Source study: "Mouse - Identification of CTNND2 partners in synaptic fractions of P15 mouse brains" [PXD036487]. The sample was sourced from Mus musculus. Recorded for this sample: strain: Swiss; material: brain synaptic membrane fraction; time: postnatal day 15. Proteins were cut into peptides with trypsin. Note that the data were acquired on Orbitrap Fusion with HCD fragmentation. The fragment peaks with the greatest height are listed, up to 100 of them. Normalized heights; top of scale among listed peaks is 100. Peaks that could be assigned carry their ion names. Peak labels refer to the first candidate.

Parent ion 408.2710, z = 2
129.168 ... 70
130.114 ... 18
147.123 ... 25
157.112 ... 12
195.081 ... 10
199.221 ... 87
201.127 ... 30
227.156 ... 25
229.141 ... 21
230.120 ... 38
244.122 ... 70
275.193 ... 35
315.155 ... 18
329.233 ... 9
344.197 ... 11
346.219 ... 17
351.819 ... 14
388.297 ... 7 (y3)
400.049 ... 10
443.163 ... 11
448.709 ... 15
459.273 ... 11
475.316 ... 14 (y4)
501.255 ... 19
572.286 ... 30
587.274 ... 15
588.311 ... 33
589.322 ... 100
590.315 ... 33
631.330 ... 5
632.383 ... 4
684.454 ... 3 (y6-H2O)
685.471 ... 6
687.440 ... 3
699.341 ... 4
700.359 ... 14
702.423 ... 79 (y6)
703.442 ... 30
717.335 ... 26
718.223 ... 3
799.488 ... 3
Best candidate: ILNSLKK [leaning, 75%]; anything else [doubtful, 25%]